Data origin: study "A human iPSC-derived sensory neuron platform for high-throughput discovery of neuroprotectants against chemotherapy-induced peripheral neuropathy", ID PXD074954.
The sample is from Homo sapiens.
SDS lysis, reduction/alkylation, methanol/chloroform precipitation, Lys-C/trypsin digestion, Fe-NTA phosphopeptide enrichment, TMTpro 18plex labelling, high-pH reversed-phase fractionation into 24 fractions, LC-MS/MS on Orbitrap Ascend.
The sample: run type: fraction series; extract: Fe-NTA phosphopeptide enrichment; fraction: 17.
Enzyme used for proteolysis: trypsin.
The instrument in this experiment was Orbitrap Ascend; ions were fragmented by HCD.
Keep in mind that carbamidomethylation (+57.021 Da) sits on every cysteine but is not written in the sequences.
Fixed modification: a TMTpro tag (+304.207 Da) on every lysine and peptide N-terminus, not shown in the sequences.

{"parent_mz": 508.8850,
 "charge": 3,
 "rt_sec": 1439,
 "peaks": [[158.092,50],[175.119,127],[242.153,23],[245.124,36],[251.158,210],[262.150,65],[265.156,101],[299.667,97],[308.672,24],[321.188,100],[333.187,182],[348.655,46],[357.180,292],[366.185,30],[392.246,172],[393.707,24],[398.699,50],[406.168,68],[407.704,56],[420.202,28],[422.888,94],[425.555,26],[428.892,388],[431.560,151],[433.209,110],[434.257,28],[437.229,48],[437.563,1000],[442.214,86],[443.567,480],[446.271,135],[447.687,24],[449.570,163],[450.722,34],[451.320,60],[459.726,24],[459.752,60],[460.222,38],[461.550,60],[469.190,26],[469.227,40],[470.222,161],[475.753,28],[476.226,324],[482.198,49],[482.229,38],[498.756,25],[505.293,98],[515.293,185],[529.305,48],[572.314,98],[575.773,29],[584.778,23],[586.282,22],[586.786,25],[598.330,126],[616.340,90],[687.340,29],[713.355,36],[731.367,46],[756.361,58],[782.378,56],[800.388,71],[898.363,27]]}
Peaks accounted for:
* 175.119 = y(1)
* 262.150 = y(2)
* 333.187 = y(3)
* 446.271 = y(4)
* 392.246 = b(1)
* 529.305 = b(2)
* 265.156 = b(2)++
* 348.655 = b(3)++
* 406.168 = b(4)++
* 158.092 = y(1)-NH3
* 245.124 = y(2)-NH3
* 515.293 = y(5)-H3PO4
* 616.340 = y(6)-H3PO4
* 308.672 = y(6)-H3PO4++
* 731.367 = y(7)-H3PO4
* 366.185 = y(7)-H3PO4++
* 898.363 = y(8)-H3PO4
* 598.330 = b(3)-H3PO4
* 299.667 = b(3)-H3PO4++
* 713.355 = b(4)-H3PO4
* 357.180 = b(4)-H3PO4++
* 407.704 = b(5)-H3PO4++
* 447.687 = b(5)-H2O++
* 476.226 = prec-H3PO4+++
Likeliest peptide: SHS(+79.97)DTS(+79.97)IASR
Confidence: secure, 98%
Molecular formula: C49[13C]7H96N16[15N]2O27P2
Theoretical neutral mass: 1523.6343 Da
Precursor error: -0.7 ppm
Explained intensity: 36%
Backbone bonds with an ion: 8 of 9
Species: Homo sapiens
Measured neutral mass: 1523.633 Da
Residues the ladder does not order: T5-S6